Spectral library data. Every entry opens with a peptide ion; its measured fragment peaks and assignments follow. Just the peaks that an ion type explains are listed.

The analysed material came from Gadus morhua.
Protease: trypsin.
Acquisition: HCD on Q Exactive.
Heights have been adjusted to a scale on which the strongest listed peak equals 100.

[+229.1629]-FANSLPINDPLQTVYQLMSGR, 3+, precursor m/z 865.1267
120.081 <10.63> <imm F>
136.076 <30.71> <imm Y>
158.092 <4.53> <y1-NH3>
175.119 <8.56> <y1>
183.149 <34.57> <internal-LP-CO>
211.144 <23.90> <internal-LP>
213.087 <6.23> <internal-DP>
230.170 <30.25> <tag ion>
232.141 <5.56> <y2>
242.150 <5.51> <internal-LQ>
292.129 <11.19> <internal-YQ>
319.173 <17.97> <y3>
325.188 <10.81> <internal-PIN>
339.203 <25.85> <internal-PLQ>
377.239 <11.01> <b1>
405.213 <5.84> <internal-YQL>
440.214 <32.91> <internal-PIND>
440.251 <4.22> <internal-PLQT>
448.276 <11.87> <b2>
450.213 <13.57> <y4>
492.247 <4.93> <internal-QTVY>
562.319 <22.69> <b3>
563.297 <13.89> <y5>
621.356 <15.69> <a4>
631.341 <14.25> <b4-H2O>
649.351 <69.78> <b4>
691.356 <14.28> <y6>
734.440 <32.30> <a5>
744.425 <16.61> <b5-H2O>
762.436 <100.00> <b5>
854.420 <47.24> <y7>
859.488 <5.98> <b6>
953.489 <19.68> <y8>
972.574 <10.03> <b7>
1054.536 <36.79> <y9>
1086.614 <6.79> <b8>
1164.584 <4.53> <y10-H2O>
1165.569 <7.71> <y10-NH3>
1182.594 <20.47> <y10>
1201.642 <27.34> <b9>
1295.678 <7.79> <y11>
1375.712 <3.85> <y12-NH3>
1392.730 <27.15> <y12>
1411.768 <4.98> <b11>
Assignment confidence: almost certain, 99%

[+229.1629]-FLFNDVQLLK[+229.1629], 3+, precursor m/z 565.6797
120.081 <29.71> <imm F>
187.108 <3.27> <internal-DV-CO>
202.082 <1.63> <internal-ND-CO>
214.155 <3.52> <internal-QL-CO>
215.103 <1.35> <internal-DV>
228.134 <1.85> <internal-VQ>
230.077 <4.60> <internal-ND>
230.170 <34.33> <tag ion>
242.150 <2.80> <internal-QL>
245.183 <1.63> <y2++>
262.119 <3.23> <internal-FN>
349.243 <4.41> <a1>
359.249 <1.72> <y1-NH3>
376.276 <66.94> <y1>
377.145 <3.56> <internal-FND>
377.238 <19.93> <b1>
462.328 <4.41> <a2>
489.360 <63.96> <y2>
490.323 <39.53> <b2>
602.444 <35.55> <y3>
609.395 <2.82> <a3>
637.391 <23.66> <b3>
712.493 <2.91> <y4-H2O>
713.476 <12.08> <y4-NH3>
723.438 <1.52> <a4>
730.503 <20.70> <y4>
751.434 <13.49> <b4>
849.435 <3.44> <b5-NH3>
866.461 <100.00> <b5>
965.530 <10.85> <b6>
1065.593 <1.40> <a7>
1093.589 <5.60> <b7>
Assignment confidence: almost certain, 99%

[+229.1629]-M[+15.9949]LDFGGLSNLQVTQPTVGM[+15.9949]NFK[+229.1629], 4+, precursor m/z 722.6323
120.081 <51.03> <imm F>
228.134 <14.33> <internal-GGL>
230.170 <73.94> <tag ion>
315.166 <12.17> <internal-LSN>
376.275 <94.58> <y1>
377.206 <8.11> <b1>
523.344 <38.36> <y2>
537.811 <8.12> <y8-CH4SO++>
541.318 <19.20> <b3-CH4SO>
569.810 <18.37> <y8++>
605.317 <29.50> <b3>
637.387 <41.10> <y3>
720.424 <10.35> <y4-CH4SO>
745.407 <10.60> <b5-CH4SO>
752.386 <13.36> <b4>
777.446 <47.12> <y5-CH4SO>
802.430 <33.05> <b6-CH4SO>
809.406 <16.39> <b5>
841.444 <30.65> <y5>
866.428 <100.00> <b6>
876.513 <14.10> <y6-CH4SO>
915.513 <13.60> <b7-CH4SO>
951.516 <7.98> <a7>
979.512 <21.74> <b7>
1048.534 <9.87> <b8-H2O>
1066.544 <6.71> <b8>
1074.614 <25.43> <y8-CH4SO>
1116.591 <9.75> <b9-CH4SO>
1138.613 <16.22> <y8>
1180.577 <14.47> <b9>
Assignment confidence: almost certain, 99%